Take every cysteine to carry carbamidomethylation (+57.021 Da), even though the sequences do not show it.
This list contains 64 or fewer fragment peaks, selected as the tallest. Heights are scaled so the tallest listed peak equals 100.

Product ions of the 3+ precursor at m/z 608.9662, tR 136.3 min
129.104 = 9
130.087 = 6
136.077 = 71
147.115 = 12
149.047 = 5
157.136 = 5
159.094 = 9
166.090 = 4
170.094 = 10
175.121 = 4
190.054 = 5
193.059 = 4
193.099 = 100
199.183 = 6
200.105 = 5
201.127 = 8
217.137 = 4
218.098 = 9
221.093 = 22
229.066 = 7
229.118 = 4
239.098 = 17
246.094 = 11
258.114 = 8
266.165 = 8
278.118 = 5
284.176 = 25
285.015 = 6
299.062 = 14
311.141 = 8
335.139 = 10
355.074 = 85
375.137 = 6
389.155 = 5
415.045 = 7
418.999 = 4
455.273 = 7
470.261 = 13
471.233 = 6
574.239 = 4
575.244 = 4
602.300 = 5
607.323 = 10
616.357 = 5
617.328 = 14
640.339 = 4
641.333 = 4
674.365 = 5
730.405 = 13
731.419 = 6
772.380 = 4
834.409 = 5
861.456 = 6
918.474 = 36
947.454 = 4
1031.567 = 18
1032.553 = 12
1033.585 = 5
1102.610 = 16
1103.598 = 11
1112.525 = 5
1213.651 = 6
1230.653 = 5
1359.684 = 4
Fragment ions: 147.115 -> y1 +K | 284.176 -> y2 +H | 470.261 -> y3 +W | 617.328 -> y4 +F | 730.405 -> y5 +L | 861.456 -> y6 +M | 918.474 -> y7 +G | 1031.567 -> y8 +L | 1102.610 -> y9 +A | 1230.653 -> y10 +Q | 1359.684 -> y11 +E | 221.093 -> b2 +GY | 335.139 -> b3 +N | 129.104 -> y1-H2O | 130.087 -> y1-NH3 | 266.165 -> y2-H2O | 1213.651 -> y10-NH3 | 607.323 -> y10-NH3++ | 193.099 -> a2 | 200.105 -> QA internal | 218.098 -> NM-CO internal | 246.094 -> NM internal | 258.114 -> EQ internal | 278.118 -> YN internal | 375.137 -> NME internal | 389.155 -> MEQ internal | 136.077 -> Imm-Y | 159.094 -> Imm-W
Best hit: GYNMEQALGMLFWHK (near certain, 99%)
Formula: C84H121N21O21S2
Calculated monoisotopic mass: 1823.8487 Da
Precursor mass error: +15.3 ppm
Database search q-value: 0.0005
Source protein: REST corepressor 1 (RCOR1, Q9UKL0)
Location: 161-175
Neutral mass: 1823.877 Da
Residues whose order the peaks leave open: G1-Y2

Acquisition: Material from Homo sapiens was analysed. Recorded for this sample: strain: HK-2; material: cells. Digestion: trypsin. MS instrument: Q Exactive | fragmentation: HCD.